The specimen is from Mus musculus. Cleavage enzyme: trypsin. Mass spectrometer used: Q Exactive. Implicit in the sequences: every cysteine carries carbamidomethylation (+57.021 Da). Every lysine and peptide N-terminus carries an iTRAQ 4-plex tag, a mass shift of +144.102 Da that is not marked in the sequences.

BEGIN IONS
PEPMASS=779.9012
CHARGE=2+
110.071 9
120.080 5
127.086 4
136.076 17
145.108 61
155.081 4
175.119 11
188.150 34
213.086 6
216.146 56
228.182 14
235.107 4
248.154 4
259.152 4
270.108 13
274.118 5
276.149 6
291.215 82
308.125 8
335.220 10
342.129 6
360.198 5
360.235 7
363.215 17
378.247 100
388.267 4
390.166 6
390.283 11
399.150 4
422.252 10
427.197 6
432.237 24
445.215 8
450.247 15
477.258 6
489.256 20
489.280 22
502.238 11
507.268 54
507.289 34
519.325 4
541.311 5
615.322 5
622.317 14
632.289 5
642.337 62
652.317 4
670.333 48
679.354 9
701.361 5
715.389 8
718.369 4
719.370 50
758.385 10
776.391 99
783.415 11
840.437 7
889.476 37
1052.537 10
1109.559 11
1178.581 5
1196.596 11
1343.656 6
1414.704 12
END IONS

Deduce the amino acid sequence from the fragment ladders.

The uncharged mass of the precursor at m/z 779.9012 (2+) is 1557.788 Da.

Reading the y ions from the C-terminus, with water plus a proton (19.018) as the start:
y1 291.215: +272.197 = K(+144.10)
y2 378.247: +87.032 = S
y3 507.289: +129.042 = E
y4 622.317: +115.028 = D
y5 719.370: +97.053 = P
y6 776.391: +57.021 = G
y7 889.476: +113.085 = L/I
y9 1109.559: +220.083 = tentatively G + Y, order unknown
y10 1196.596: +87.037 = S
y11 1343.656: +147.060 = F
Step from the final y ion to the whole peptide (MH+): 215.14 = A with the terminal +144.10

b series (read from the N-terminus; start 1.007, a proton):
b1 216.146: +215.139 = A with the terminal +144.10
b2 363.215: +147.069 = F
b3 450.247: +87.032 = S
b4 507.268: +57.021 = G
b5 670.333: +163.065 = Y
b6 783.415: +113.082 = L/I
b7 840.437: +57.022 = G

Peptide: AFSGYLGPDESK | calculated mass: 1557.792 Da. The mass differences alone cannot distinguish L from I.

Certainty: secure, 99%
Ion assignments:
378.25: y2
776.39: y6
291.22: y1
642.34: a5
145.11: intact tag
216.15: b1
507.27: b4
719.37: y5
670.33: b5
889.48: y7
188.15: a1
507.29: y3
432.24: b3-H2O
489.28: y3-H2O
489.26: b4-H2O
363.22: b2
136.08: imm Y
450.25: b3
622.32: y4
270.11: internal GPD
1196.60: y10
1109.56: y9
783.42: b6
422.25: a3
335.22: a2
758.39: y6-H2O
308.13: internal SGY
360.24: y2-H2O
840.44: b7
1343.66: y11
342.13: internal PDE
213.09: internal PD
701.36: y5-H2O
120.08: imm F
1178.58: y10-H2O
155.08: internal GP
652.32: b5-H2O
399.15: internal GPDE
235.11: internal FS
127.09: internal GP-CO